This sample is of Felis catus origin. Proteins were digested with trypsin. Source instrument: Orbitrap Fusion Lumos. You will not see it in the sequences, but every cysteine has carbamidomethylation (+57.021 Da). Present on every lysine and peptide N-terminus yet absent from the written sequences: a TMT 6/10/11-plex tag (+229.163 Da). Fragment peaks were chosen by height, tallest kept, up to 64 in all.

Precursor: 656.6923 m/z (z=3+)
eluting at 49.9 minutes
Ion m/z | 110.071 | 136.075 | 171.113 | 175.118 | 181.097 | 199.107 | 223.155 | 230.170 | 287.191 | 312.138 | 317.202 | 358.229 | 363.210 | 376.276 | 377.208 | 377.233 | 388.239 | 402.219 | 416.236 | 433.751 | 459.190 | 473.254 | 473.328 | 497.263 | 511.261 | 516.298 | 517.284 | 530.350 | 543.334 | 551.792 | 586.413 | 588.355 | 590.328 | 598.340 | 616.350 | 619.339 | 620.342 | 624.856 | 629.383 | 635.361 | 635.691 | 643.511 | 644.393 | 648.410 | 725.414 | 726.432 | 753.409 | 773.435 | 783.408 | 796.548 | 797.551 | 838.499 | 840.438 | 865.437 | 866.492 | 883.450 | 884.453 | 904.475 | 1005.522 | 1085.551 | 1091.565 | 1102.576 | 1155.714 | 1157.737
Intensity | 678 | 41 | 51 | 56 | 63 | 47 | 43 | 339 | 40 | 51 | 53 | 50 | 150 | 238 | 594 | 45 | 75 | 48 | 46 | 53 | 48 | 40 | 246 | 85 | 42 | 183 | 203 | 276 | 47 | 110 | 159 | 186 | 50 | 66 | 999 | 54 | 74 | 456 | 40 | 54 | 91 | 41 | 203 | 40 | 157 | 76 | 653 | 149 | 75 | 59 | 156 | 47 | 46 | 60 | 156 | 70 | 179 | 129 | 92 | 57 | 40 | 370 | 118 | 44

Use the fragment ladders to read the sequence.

The precursor at m/z 656.6923 with charge 3+ has a neutral mass of 1967.055 Da.

Take water plus a proton (19.018) as the start and read the y series from the C-terminus:
y1 376.276: +357.258 = K(+229.16)
y2 473.328: +97.052 = P
y3 530.350: +57.022 = G
y4 644.393: +114.043 = N
y5 773.435: +129.042 = E
y6 904.475: +131.040 = M
y7 1005.522: +101.047 = T
y8 1102.576: +97.054 = P
From: last y ion; to: whole peptide (MH+); difference: 865.49 = an unresolved gap

The b series goes from the N-terminus, and its starting value is a proton (1.007):
b1 287.191: +286.184 = G with the terminal +229.16
b2 416.236: +129.045 = E
b3 517.284: +101.048 = T
b4 616.350: +99.066 = V
b5 753.409: +137.059 = H
b6 866.492: +113.083 = L/I

The matching peptide is GETVHIPTMENGPK; 1967.055 Da is its calculated mass. The steps do not tell L from I, so the letters chosen there are not shown by the ladders.

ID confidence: high
Peak labels:
* 110.07 = H immonium
* 171.11 = PT-CO internal
* 181.10 = PT-H2O internal
* 199.11 = PT internal
* 230.17 = intact tag
* 287.19 = b1
* 376.28 = y1
* 377.21 = b5++
* 388.24 = a2
* 416.24 = b2
* 433.75 = b6++
* 459.19 = PTME internal
* 473.33 = y2
* 517.28 = b3
* 530.35 = y3
* 551.79 = y8++
* 588.36 = a4
* 598.34 = b4-H2O
* 616.35 = b4
* 644.39 = y4
* 725.41 = a5
* 753.41 = b5
* 773.44 = y5
* 838.50 = a6
* 866.49 = b6
* 904.48 = y6
* 1005.52 = y7
* 1085.55 = y8-NH3
* 1102.58 = y8